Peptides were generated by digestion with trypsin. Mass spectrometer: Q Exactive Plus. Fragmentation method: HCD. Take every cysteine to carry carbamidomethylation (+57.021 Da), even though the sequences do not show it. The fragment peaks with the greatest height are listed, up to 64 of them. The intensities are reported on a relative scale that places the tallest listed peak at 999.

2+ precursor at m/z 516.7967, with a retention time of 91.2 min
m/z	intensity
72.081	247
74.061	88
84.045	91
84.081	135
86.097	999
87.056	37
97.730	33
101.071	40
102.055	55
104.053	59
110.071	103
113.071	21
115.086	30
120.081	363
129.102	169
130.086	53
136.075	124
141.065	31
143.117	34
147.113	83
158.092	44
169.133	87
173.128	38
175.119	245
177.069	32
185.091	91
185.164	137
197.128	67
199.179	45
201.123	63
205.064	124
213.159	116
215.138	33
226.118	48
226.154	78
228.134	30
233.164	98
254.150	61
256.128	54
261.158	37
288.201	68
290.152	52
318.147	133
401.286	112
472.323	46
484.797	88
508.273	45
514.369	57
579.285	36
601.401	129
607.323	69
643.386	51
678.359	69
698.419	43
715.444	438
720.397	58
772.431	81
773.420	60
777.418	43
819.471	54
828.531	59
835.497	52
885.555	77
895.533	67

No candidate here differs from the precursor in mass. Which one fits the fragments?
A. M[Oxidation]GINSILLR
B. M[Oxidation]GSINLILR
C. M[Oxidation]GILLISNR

A, namely M[Oxidation]GINSILLR.

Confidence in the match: 0.99
Peak assignments: 86.097 [immonium L/I] | 715.444 [y6] | 175.119 [y1] | 318.147 [b3] | 601.401 [y5] | 205.064 [b2] | 401.286 [y3] | 484.797 [precursor-CH4SO++] | 885.555 [y8] | 288.201 [y2] | 201.123 [int SI] | 254.150 [b3-CH4SO] | 828.531 [y7] | 104.053 [immonium M] | 514.369 [y4] | 290.152 [a3] | 158.092 [y1-NH3] | 698.419 [y6-NH3] | 173.128 [int SI-CO] | 87.056 [immonium N] | 177.069 [a2] | 141.065 [b2-CH4SO] | 228.134 [int IN]